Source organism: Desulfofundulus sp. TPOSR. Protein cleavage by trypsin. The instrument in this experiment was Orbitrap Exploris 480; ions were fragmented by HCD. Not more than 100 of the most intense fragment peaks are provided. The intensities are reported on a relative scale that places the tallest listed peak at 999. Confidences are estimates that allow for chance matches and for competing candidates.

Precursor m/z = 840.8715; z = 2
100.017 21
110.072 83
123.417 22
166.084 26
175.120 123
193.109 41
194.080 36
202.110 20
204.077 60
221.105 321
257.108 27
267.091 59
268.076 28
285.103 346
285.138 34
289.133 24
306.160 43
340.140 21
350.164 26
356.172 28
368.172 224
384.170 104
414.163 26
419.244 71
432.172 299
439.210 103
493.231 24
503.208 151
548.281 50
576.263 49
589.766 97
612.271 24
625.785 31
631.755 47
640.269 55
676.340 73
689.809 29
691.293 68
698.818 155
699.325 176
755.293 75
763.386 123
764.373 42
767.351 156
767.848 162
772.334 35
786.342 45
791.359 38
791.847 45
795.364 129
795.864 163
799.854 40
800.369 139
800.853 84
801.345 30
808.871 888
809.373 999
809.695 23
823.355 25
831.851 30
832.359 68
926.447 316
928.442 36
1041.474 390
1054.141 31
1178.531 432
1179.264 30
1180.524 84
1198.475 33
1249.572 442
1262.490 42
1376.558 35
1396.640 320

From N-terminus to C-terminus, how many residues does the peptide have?
14 amino acid residues.

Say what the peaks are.
175.120 y1 | 306.160 y2 | 419.244 y3 | 548.281 y4 | 676.340 y6 | 763.386 y7 | 926.447 y8 | 1041.474 y9 | 1178.531 y10 | 589.766 y10^2+ | 1249.572 y11 | 1396.640 y12 | 698.818 y12^2+ | 767.351 y13^2+ | 285.103 b2 | 432.172 b3 | 503.208 b4 | 640.269 b5 | 755.293 b6 | 1262.490 b11 | 631.755 b11^2+ | 289.133 y2-NH3 | 689.809 y12-H2O^2+ | 221.105 b2-CH4SO | 267.091 b2-H2O | 368.172 b3-CH4SO | 414.163 b3-H2O | 439.210 b4-CH4SO | 691.293 b6-CH4SO | 257.108 a2 | 612.271 a5 | 808.871 parent-CH4SO^2+ | 831.851 parent-H2O^2+ | 832.359 parent-NH3^2+ | 285.138 internal HF | 356.172 internal HFA | 493.231 internal HFAH | 110.072 immonium H | 699.325 y12^2+ M+1 | 767.848 y13^2+ M+1 | 809.373 parent-CH4SO^2+ M+1

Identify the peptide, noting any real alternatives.
M[Oxidation]HFAHDYSGAEIMR (near certain, 99%)

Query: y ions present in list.
y1, y2, y3, y4, y6, y7, y8, y9, y10, y11, y12 and y13.